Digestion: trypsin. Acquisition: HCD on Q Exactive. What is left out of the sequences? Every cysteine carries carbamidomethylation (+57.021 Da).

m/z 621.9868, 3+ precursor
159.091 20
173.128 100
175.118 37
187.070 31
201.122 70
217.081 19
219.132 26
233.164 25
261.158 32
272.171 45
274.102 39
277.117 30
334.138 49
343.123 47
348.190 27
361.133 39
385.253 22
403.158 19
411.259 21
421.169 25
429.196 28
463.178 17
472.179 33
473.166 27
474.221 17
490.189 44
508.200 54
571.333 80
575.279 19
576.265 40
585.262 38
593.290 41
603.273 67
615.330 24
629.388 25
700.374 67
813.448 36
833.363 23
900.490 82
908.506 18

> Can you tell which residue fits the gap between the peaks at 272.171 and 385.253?
The distance between the peaks is 113.082, which fits the residue mass of leucine or isoleucine (L/I), 113.084.

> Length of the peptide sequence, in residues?
The peptide is 16 residues long.

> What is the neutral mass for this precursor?
Using (m/z − 1.00728) × 3, the mass is 1862.939 Da.

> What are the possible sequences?
TVFTSDEAISLEWLPR
ID confidence: high, 99%

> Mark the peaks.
[(173.128, "a2"), (900.490, "y7"), (571.333, "y4"), (201.122, "b2"), (700.374, "y5"), (272.171, "y2"), (175.118, "y1"), (429.196, "internal DEAI"), (348.190, "b3"), (833.363, "b8-18"), (385.253, "y3"), (159.091, "imm. W")]

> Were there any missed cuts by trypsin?
There are none.

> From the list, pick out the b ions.
b2 and b3.

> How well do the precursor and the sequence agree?
Referenced to the computed m/z of 621.9878, the error is -1.5 ppm.